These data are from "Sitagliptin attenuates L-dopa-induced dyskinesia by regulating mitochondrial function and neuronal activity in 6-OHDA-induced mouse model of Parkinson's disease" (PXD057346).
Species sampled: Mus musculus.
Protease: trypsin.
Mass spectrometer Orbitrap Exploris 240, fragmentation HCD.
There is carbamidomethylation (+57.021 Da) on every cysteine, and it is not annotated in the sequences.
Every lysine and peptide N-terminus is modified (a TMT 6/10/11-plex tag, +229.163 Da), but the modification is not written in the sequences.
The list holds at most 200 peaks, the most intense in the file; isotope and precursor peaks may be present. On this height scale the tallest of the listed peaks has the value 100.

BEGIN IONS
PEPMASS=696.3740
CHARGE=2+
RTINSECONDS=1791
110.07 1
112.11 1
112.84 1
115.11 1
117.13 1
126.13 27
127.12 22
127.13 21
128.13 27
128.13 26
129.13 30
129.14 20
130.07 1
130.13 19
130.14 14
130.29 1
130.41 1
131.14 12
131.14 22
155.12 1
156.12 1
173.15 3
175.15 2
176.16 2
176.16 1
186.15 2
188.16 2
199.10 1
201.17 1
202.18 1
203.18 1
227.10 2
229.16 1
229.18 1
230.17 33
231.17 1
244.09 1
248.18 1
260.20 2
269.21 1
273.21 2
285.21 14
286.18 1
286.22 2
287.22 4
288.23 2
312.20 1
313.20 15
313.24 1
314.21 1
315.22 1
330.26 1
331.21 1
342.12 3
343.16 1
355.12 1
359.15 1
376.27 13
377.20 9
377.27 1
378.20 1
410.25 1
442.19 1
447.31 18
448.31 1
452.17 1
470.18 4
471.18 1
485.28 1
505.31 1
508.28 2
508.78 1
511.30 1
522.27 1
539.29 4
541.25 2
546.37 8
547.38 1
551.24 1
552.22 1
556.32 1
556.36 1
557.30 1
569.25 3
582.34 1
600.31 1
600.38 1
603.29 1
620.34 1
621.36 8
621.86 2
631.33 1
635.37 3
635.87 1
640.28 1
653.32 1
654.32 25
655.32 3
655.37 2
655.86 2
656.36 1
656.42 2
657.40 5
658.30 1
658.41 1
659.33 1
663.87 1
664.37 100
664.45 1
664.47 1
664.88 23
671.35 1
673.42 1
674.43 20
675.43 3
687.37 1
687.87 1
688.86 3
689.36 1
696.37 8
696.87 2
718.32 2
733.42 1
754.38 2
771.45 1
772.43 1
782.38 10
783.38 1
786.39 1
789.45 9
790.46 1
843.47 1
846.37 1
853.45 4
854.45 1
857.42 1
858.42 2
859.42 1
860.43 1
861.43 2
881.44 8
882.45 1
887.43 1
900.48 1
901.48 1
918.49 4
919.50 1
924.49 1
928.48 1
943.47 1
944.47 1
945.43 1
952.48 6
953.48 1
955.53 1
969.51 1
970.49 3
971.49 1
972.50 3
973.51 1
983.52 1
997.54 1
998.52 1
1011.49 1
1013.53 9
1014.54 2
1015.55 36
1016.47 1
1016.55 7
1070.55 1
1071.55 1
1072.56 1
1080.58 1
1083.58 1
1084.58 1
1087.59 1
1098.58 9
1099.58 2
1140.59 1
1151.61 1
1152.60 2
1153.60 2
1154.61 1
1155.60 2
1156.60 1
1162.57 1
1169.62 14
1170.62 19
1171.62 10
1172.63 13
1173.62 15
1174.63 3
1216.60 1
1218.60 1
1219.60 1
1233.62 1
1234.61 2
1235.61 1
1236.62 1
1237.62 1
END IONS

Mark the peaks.
y1 at 376.27 | y2 at 447.31 | y3 at 546.37 | y4 at 674.43 | y5 at 789.45 | y6 at 918.49 | y7 at 1015.55 | y7(2+) at 508.28 | b1 at 377.20 | b3 at 603.29 | b4 at 718.32 | b5 at 846.37 | b6 at 945.43 | b7 at 1016.47 | y4-H2O at 656.42 | y4-NH3 at 657.40 | y5-H2O at 771.45 | y5-NH3 at 772.43 | y6-H2O at 900.48 | y7-H2O at 997.54 | y7-NH3 at 998.52 | b2-CH4SO at 410.25 | b3-CH4SO at 539.29 | b4-CH4SO at 654.32 | b5-CH4SO at 782.38 | b6-CH4SO at 881.44 | b7-CH4SO at 952.48 | prec-CH4SO(2+) at 664.37 | prec-H2O(2+) at 687.37 | prec(2+) at 696.37 | int. PED at 342.12 | int. DQV at 343.16 | int. PEDQ at 470.18 | int. PEDQV at 569.25 | int. PEDQVA at 640.28 | cleaved tag at 230.17 | reporter at 126.13 | reporter at 127.12 | reporter at 127.13 | reporter at 128.13 | reporter at 128.13 | reporter at 129.13 | reporter at 129.14 | reporter at 130.13 | reporter at 130.14 | reporter at 131.14 | reporter at 131.14 | cleaved tag iso1 at 231.17 | y1 iso1 at 377.27 | b1 iso1 at 378.20 | y2 iso1 at 448.31 | int. PEDQ iso1 at 471.18 | y7(2+) iso1 at 508.78 | y3 iso1 at 547.38 | b4-CH4SO iso1 at 655.32 | y4-NH3 iso1 at 658.41 | prec-CH4SO(2+) iso1 at 664.88 | y4 iso1 at 675.43 | prec-H2O(2+) iso1 at 687.87 | prec(2+) iso1 at 696.87 | b5-CH4SO iso1 at 783.38 | y5 iso1 at 790.46 | b6-CH4SO iso1 at 882.45 | y6-H2O iso1 at 901.48 | y6 iso1 at 919.50 | b7-CH4SO iso1 at 953.48 | y7 iso1 at 1016.55

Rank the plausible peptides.
M[Oxidation]PEDQVAK
Confidence in the match: 0.99

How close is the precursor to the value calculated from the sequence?
The theoretical m/z is 696.3839, which gives an error of -14.2 ppm.

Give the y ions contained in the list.
y1, y2, y3, y4, y5, y6 and y7.

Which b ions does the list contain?
b1, b3, b4, b5, b6 and b7.